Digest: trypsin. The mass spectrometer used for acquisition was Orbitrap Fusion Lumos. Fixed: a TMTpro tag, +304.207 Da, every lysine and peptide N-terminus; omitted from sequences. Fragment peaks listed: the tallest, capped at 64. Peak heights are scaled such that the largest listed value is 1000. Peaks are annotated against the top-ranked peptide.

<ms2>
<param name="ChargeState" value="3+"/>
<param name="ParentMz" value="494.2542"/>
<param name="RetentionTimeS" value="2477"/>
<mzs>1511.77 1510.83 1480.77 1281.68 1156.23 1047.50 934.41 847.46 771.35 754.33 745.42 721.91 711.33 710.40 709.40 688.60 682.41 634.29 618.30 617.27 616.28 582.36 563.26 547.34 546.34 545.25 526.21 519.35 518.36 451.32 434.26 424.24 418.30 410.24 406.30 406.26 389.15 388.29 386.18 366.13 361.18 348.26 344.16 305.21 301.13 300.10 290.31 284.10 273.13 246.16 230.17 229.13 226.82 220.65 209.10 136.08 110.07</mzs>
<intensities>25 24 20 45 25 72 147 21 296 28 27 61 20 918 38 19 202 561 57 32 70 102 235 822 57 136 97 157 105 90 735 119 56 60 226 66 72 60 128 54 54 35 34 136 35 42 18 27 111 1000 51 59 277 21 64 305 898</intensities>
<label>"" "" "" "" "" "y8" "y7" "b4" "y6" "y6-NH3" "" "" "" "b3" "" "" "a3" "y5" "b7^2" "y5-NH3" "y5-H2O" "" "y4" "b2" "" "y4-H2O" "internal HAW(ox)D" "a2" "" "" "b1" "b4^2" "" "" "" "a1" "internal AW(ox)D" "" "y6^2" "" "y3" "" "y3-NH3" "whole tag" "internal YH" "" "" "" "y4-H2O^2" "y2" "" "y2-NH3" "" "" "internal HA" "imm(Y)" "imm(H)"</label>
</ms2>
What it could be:
1) EIYHAW(ox)DAR 90%
Modified residues: oxidation on W6 | Calculated mass: 1479.7431 Da | Share of listed intensity explained: 83% | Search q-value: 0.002